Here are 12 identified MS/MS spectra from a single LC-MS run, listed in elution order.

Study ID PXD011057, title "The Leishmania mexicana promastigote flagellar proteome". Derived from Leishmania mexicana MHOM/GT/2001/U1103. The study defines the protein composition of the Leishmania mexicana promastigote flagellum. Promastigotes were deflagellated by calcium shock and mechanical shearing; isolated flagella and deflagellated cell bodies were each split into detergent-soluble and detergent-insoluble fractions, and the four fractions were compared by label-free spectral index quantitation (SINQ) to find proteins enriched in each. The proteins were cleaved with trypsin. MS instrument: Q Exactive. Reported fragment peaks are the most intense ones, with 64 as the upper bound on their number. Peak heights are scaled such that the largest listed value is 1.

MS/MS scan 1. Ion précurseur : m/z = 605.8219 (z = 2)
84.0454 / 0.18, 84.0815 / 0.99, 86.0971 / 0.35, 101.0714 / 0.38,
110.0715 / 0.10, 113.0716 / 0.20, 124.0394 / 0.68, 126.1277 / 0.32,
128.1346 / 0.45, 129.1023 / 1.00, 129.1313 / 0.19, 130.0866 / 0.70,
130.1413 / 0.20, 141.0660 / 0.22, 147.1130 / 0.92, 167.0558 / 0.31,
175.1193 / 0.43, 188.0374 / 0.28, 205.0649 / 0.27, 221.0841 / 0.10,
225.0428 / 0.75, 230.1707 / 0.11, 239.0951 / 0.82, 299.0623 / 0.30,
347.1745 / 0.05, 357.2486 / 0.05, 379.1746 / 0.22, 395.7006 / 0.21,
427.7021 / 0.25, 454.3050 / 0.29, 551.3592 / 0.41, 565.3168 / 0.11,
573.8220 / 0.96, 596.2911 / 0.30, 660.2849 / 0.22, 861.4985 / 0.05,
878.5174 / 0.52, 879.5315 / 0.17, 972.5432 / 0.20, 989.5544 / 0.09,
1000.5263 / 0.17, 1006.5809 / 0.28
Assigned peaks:
147.1130  y1
357.2486  y3
454.3050  y4
551.3592  y5
878.5174  y8
1006.5809  y9
205.0649  b2
660.2849  b6
379.1746  b7^2
427.7021  b8^2
129.1023  y1-H2O
130.0866  y1-NH3
861.4985  y8-NH3
989.5544  y9-NH3
141.0660  b2-CH4SO
596.2911  b6-CH4SO
573.8220  prec-CH4SO^2
84.0454  imm(Q-NH3)
84.0815  imm(K-NH3)
86.0971  imm(L/I)
101.0714  imm(Q)
Rank 1: GM(ox)QGNRPPPLK - 99%
Mass error: +0.3 ppm; Bonds covered: 6 of 10; Order not fixed by the main ion series: G1-M2, G4-R6, P9-L10

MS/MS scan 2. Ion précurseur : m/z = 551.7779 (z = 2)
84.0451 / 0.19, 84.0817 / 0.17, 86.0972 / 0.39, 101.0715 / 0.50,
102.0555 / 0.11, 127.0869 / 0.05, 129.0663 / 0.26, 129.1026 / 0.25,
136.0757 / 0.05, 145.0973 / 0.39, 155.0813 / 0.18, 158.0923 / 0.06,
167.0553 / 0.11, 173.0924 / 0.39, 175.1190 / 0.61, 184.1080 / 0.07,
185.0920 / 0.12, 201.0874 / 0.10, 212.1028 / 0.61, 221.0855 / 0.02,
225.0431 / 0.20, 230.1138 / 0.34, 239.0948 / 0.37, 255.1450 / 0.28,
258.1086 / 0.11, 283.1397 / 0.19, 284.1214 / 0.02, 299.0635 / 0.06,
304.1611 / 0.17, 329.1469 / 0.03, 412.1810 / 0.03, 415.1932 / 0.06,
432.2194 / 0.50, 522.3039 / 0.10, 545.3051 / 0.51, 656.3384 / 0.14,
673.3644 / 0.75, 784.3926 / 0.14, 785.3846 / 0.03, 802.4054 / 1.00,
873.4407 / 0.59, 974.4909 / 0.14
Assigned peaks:
175.1190  y1
304.1611  y2
432.2194  y3
545.3051  y4
673.3644  y5
802.4054  y6
873.4407  y7
974.4909  y8
129.0663  b2
230.1138  b3
158.0923  y1-NH3
415.1932  y3-NH3
656.3384  y5-NH3
784.3926  y6-H2O
785.3846  y6-NH3
212.1028  b3-H2O
283.1397  b4-H2O
412.1810  b5-H2O
101.0715  a2
145.0973  int(AT-CO)
155.0813  int(AT-H2O)
173.0924  int(AT)
201.0874  int(AE)
258.1086  int(EQ)
329.1469  int(AEQ)
84.0451  imm(E-H2O)
86.0972  imm(L/I)
102.0555  imm(E)
Rank 1: GATAEQIQER - 99%
Mass error: -0.2 ppm; Bonds covered: 8 of 9; Order not fixed by the main ion series: G1-A2

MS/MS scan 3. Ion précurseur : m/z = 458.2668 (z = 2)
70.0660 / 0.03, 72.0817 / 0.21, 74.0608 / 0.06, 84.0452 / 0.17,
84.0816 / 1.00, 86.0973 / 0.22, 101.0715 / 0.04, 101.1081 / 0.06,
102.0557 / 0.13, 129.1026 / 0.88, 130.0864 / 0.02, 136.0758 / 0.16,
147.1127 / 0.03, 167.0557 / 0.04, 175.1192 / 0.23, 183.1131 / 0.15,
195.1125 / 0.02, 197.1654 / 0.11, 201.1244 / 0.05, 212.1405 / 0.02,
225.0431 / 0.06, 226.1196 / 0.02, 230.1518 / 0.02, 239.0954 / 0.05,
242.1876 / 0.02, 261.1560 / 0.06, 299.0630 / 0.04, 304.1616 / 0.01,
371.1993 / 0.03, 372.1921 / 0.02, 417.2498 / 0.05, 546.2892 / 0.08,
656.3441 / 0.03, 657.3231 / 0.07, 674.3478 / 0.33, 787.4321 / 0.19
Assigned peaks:
175.1192  y1
304.1616  y2
417.2498  y3
546.2892  y4
674.3478  y5
787.4321  y6
242.1876  b2
657.3231  y5-NH3
101.1081  a1
84.0452  imm(E-H2O)
84.0816  imm(K-NH3)
86.0973  imm(L/I)
101.0715  imm(Q)
102.0557  imm(E)
Rank 1: KIQELER - 99%
Mass error: +0.6 ppm; Bonds covered: 6 of 6; Order not fixed by the main ion series: none

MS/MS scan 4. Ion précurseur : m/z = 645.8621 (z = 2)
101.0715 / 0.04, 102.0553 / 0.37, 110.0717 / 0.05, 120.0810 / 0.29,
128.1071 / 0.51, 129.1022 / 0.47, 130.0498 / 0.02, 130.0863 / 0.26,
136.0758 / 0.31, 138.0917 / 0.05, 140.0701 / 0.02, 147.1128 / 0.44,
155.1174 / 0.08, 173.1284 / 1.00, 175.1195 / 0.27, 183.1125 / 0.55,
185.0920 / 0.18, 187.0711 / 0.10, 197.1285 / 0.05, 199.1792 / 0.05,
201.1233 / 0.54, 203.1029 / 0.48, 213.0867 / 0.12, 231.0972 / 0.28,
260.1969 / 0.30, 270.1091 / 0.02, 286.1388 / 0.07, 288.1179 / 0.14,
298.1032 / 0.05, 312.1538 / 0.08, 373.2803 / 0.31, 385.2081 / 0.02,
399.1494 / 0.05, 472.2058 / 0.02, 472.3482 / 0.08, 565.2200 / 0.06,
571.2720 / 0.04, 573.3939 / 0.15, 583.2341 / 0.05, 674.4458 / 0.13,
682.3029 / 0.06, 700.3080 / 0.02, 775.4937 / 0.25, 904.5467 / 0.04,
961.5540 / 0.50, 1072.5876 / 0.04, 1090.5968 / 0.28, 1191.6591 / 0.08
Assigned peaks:
147.1128  y1
260.1969  y2
373.2803  y3
472.3482  y4
573.3939  y5
674.4458  y6
775.4937  y7
904.5467  y8
961.5540  y9
1090.5968  y10
1191.6591  y11
201.1233  b2
129.1022  y1-H2O
130.0863  y1-NH3
1072.5876  y10-H2O
183.1125  b2-H2O
312.1538  b3-H2O
700.3080  b7-H2O
173.1284  a2
185.0920  int(TT-H2O)
187.0711  int(EG)
203.1029  int(TT)
213.0867  int(TE-H2O)
231.0972  int(TE)
270.1091  int(TEG-H2O)
288.1179  int(TEG)
102.0553  imm(E)
Rank 1: VTEGETTTVLLK - 99%
Mass error: +1.4 ppm; Bonds covered: 11 of 11; Order not fixed by the main ion series: none

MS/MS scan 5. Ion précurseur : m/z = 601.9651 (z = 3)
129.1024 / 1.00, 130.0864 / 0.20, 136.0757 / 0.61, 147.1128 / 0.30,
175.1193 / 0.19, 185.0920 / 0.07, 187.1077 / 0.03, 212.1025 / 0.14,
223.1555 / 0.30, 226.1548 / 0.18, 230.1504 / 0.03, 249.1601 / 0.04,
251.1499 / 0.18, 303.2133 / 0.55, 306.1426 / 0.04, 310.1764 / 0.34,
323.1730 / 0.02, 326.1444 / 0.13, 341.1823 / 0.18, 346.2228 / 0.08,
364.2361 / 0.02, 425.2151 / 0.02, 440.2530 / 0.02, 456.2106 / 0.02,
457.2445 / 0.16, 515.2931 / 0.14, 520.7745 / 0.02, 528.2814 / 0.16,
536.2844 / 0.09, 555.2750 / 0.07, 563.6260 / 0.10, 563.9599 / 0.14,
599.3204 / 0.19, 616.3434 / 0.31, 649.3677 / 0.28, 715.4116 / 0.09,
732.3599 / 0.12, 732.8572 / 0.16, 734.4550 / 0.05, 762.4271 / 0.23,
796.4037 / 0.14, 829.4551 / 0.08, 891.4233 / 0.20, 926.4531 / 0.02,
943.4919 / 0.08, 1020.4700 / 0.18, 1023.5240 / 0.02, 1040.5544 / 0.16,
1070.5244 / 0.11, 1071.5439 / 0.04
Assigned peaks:
147.1128  y1
310.1764  y2
457.2445  y3
528.2814  y4
599.3204  y5
891.4233  y7
1020.4700  y8
732.3599  y12^2
796.4037  y13^2
563.6260  y14^3
341.1823  b3
456.2106  b4
555.2750  b5
129.1024  y1-H2O
130.0864  y1-NH3
323.1730  b3-H2O
185.0920  a2
306.1426  int(YAA)
440.2530  int(PKDV)
136.0757  imm(Y)
563.9599  y14^3 isotope
732.8572  y12^2 isotope
Rank 1: DPKDVTKEEYAAFYK - 99%
Mass error: +0.4 ppm; Bonds covered: 12 of 14; Order not fixed by the main ion series: T6-K7, E9-Y10
Looks chimeric with: HILIDGLPNNVTPDKR (3+, m/z 601.34): y1 175.1193, b2 251.1499, y2 303.2133, b3 364.2361, y4 515.2931, y5 616.3434, b6 649.3677, y6 715.4116, y7 829.4551, y8 943.4919, y9 1040.5544

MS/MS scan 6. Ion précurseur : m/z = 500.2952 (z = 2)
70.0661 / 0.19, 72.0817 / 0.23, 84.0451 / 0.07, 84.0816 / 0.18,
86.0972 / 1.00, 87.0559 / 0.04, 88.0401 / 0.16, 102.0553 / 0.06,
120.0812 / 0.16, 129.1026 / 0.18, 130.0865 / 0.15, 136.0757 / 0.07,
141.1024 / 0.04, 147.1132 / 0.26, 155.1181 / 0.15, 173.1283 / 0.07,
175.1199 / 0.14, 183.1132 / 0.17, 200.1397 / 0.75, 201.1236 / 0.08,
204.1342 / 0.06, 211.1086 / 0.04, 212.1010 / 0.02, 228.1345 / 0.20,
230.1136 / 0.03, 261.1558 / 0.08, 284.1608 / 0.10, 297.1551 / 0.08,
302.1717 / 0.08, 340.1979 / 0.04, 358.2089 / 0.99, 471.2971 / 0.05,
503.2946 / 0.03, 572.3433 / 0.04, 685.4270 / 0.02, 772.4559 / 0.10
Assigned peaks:
147.1132  y1
204.1342  y2
261.1558  y3
358.2089  y4
471.2971  y5
572.3433  y6
685.4270  y7
772.4559  y8
228.1345  b2
129.1026  y1-H2O
130.0865  y1-NH3
340.1979  y4-H2O
211.1086  b2-NH3
297.1551  b3-H2O
87.0559  a1
200.1397  a2
173.1283  int(LS-CO)
183.1132  int(LS-H2O)
201.1236  int(LS)
212.1010  int(PGG)
284.1608  int(SLT-H2O)
302.1717  int(SLT)
70.0661  imm(P)
84.0816  imm(K-NH3)
86.0972  imm(L/I)
Rank 1: NLSLTIPGGK - 99%
Mass error: -0.2 ppm; Bonds covered: 8 of 9; Order not fixed by the main ion series: N1-L2

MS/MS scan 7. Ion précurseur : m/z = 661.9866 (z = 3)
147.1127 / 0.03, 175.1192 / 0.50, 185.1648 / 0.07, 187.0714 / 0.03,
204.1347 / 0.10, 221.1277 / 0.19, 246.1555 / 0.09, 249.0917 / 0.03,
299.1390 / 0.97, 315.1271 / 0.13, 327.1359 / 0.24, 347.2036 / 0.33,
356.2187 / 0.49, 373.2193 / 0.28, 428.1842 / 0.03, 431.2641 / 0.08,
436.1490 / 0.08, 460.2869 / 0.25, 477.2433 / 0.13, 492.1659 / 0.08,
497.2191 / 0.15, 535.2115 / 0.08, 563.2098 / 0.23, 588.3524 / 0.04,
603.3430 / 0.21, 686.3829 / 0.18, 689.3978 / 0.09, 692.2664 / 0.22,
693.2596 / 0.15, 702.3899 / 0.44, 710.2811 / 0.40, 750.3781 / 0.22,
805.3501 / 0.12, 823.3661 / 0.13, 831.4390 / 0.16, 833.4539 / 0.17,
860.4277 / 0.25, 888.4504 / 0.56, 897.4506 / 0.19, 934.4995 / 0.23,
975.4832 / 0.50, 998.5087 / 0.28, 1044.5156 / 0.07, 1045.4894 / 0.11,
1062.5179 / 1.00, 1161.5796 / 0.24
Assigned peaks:
175.1192  y1
246.1555  y2
347.2036  y3
460.2869  y4
588.3524  y5
702.3899  y6
831.4390  y7
888.4504  y8
975.4832  y9
1062.5179  y10
1161.5796  y11
249.0917  b2
563.2098  b5
710.2811  b6
823.3661  b7
1044.5156  y10-H2O
1045.4894  y10-NH3
692.2664  b6-H2O
693.2596  b6-NH3
805.3501  b7-H2O
187.0714  int(GE)
315.1271  int(NEA)
Rank 1: M(ox)TNEAFIVSSGENQITAR - 99%
Mass error: +0.6 ppm; Bonds covered: 14 of 17; Order not fixed by the main ion series: M1-T2, N3-A5
Looks chimeric with: YYTFM(ox)TANLGK (2+, m/z 662.82): y1 147.1127, y2 204.1347, b2 327.1359, b3 428.1842, y4 431.2641, y6 603.3430, y7 750.3781, y8 897.4506

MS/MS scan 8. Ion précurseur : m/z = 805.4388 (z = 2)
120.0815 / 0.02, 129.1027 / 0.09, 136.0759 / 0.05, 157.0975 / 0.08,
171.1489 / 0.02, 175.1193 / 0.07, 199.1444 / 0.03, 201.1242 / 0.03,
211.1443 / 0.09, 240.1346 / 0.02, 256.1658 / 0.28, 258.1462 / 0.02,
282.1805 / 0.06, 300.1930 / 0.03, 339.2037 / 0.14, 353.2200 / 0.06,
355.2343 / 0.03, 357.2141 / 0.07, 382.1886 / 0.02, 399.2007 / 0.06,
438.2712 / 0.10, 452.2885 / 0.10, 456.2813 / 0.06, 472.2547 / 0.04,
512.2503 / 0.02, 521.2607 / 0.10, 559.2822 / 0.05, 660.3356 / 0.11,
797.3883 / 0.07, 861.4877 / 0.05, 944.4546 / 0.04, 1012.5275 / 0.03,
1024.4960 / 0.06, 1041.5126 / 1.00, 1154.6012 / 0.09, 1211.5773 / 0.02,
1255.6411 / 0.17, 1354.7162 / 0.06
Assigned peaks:
175.1193  y1
472.2547  y4
559.2822  y5
660.3356  y6
797.3883  y7
399.2007  y7^2
944.4546  y8
1041.5126  y9
521.2607  y9^2
1154.6012  y10
1255.6411  y11
1354.7162  y12
157.0975  b2
256.1658  b3
355.2343  b4
456.2813  b5
1024.4960  y9-NH3
512.2503  y9-H2O^2
438.2712  b5-H2O
129.1027  a2
171.1489  int(VV-CO)
199.1444  int(VV)
201.1242  int(VT)
211.1443  int(IP)
282.1805  int(VVT-H2O)
300.1930  int(VVT)
382.1886  int(PFH)
120.0815  imm(F)
Rank 1: GVVVTIPFHTSPAER - 99%
Mass error: +0.4 ppm; Bonds covered: 11 of 14; Order not fixed by the main ion series: G1-V2, P12-E14

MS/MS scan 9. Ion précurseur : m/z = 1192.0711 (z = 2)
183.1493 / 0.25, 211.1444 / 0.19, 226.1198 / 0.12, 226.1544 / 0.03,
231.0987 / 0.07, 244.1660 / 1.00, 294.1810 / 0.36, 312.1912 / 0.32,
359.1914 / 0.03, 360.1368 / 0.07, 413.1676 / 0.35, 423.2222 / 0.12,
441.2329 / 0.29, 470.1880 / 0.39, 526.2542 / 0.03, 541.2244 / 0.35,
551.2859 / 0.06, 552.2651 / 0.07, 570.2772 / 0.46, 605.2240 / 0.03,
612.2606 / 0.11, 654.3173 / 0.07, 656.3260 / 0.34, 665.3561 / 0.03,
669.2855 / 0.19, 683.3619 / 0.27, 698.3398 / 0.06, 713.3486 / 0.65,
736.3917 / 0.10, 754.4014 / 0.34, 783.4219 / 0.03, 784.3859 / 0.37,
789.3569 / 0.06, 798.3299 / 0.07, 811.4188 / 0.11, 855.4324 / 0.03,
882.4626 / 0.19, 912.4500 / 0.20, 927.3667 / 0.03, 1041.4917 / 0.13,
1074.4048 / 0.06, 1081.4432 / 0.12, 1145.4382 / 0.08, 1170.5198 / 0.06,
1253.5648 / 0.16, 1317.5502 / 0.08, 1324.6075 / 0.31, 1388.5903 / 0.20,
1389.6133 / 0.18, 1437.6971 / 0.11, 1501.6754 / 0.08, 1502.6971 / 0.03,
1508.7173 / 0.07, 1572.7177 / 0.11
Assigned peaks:
244.1660  y2
359.1914  y3
656.3260  y6
713.3486  y7
784.3859  y8
855.4324  y9
912.4500  y10
1041.4917  y11
1170.5198  y12
1317.5502  y13
1388.5903  y14
1501.6754  y15
1572.7177  y16
226.1198  b3
698.3398  b7
811.4188  b8
882.4626  b9
226.1544  y2-H2O
1253.5648  y13-CH4SO
1324.6075  y14-CH4SO
1437.6971  y15-CH4SO
1508.7173  y16-CH4SO
551.2859  b6-H2O
783.4219  a8
294.1810  int(PLT-H2O)
312.1912  int(PLT)
413.1676  int(PEAD)
441.2329  int(PLTE)
570.2772  int(PLTEE)
683.3619  int(PLTEEL)
Rank 1: GAPLTEELALAM(ox)EEGAAGPEADPK - 99%
Mass error: +0.7 ppm; Bonds covered: 15 of 23; Order not fixed by the main ion series: G1-P3, L4-E7, P19-A21, P23-K24

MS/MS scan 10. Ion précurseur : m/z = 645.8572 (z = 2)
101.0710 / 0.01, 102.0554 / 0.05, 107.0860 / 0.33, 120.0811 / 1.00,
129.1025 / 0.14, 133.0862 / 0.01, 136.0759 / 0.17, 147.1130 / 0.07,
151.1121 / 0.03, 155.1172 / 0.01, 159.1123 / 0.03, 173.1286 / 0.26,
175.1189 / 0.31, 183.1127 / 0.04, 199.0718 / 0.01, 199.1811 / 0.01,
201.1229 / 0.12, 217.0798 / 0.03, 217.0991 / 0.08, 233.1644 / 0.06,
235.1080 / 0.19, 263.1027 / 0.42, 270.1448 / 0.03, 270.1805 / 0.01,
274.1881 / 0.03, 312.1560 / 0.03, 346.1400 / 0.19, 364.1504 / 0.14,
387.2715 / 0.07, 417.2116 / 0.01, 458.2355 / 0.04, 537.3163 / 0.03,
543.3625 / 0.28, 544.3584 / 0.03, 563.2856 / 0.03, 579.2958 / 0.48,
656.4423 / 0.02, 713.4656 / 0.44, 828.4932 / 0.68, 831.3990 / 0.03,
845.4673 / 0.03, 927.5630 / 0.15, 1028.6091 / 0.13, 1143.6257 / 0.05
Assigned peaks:
175.1189  y1
274.1881  y2
387.2715  y3
543.3625  y5
656.4423  y6
713.4656  y7
828.4932  y8
927.5630  y9
1028.6091  y10
263.1027  b2
364.1504  b3
346.1400  b3-H2O
235.1080  a2
173.1286  int(TV-CO)
183.1127  int(TV-H2O)
199.0718  int(DT-H2O)
201.1229  int(TV)
217.0798  int(DT)
270.1805  int(LGV)
120.0811  imm(F)
Rank 1: FDTVDGLGVLVR - 99%
Mass error: +1.5 ppm; Bonds covered: 9 of 11; Order not fixed by the main ion series: F1-D2, G8-V9

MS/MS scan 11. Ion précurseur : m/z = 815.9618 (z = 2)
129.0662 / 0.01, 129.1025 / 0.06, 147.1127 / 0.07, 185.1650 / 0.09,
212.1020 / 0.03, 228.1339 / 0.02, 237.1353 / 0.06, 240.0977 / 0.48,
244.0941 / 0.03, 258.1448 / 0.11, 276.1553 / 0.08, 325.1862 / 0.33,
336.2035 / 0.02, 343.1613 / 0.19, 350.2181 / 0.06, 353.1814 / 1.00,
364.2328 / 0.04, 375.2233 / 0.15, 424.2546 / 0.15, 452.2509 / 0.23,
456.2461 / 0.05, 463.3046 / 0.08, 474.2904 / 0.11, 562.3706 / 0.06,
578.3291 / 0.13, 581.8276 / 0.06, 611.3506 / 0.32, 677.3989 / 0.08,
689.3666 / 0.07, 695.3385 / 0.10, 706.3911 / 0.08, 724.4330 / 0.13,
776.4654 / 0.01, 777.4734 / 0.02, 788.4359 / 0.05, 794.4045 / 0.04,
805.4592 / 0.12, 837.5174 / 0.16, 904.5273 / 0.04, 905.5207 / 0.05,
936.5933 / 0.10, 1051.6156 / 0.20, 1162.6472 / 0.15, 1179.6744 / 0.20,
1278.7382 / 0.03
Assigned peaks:
147.1127  y1
276.1553  y2
375.2233  y3
474.2904  y4
611.3506  y5
724.4330  y6
837.5174  y7
936.5933  y8
1051.6156  y9
1179.6744  y10
1278.7382  y11
240.0977  b2
353.1814  b3
452.2509  b4
695.3385  b6
794.4045  b7
129.1025  y1-H2O
258.1448  y2-H2O
1162.6472  y10-NH3
581.8276  y10-NH3^2
212.1020  a2
325.1862  a3
424.2546  a4
228.1339  int(VQ)
237.1353  int(HV)
244.0941  int(QD)
336.2035  int(HVV)
343.1613  int(VQD)
350.2181  int(LHV)
364.2328  int(LLH)
456.2461  int(LVQD)
463.3046  int(VLLH)
Rank 1: (pyro)-QQLVQDVLLHVVEK - 99%
Mass error: +0.0 ppm; Bonds covered: 12 of 13; Order not fixed by the main ion series: Q1-Q2

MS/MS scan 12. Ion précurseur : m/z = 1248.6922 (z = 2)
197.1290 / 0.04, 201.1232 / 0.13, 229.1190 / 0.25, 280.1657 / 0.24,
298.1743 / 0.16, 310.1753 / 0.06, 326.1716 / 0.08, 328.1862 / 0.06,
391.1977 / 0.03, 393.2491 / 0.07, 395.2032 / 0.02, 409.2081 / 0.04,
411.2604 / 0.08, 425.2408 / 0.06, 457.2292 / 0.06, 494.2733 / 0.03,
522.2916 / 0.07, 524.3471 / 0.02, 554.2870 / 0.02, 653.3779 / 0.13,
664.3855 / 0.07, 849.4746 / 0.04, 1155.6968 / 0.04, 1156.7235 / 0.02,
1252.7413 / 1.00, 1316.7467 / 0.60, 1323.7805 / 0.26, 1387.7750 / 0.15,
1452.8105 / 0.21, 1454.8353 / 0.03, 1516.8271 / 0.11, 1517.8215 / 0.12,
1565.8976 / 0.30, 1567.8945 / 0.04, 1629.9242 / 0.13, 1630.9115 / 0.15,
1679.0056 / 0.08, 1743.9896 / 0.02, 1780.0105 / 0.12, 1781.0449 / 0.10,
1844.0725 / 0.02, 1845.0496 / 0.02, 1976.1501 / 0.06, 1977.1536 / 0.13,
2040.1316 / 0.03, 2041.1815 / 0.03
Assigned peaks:
395.2032  y3
494.2733  y4
664.3855  y6
1316.7467  y12
1387.7750  y13
1516.8271  y14
1629.9242  y15
2040.1316  y19
229.1190  b2
328.1862  b3
457.2292  b4
554.2870  b5
1155.6968  y11-CH4SO
1252.7413  y12-CH4SO
1323.7805  y13-CH4SO
310.1753  b3-H2O
849.4746  b8-H2O
201.1232  a2
280.1657  int(PVT-H2O)
298.1743  int(PVT)
326.1716  int(VEP)
411.2604  int(PVTI)
425.2408  int(VVEP)
524.3471  int(PVTIL)
1517.8215  y14 isotope
Rank 1: EVVEPVTILEAPPM(ox)VIVGIVGYR - 99%
Mass error: -0.4 ppm; Bonds covered: 11 of 22; Order not fixed by the main ion series: E1-V2, V6-I8, P12-V17, G18-I19, G21-R23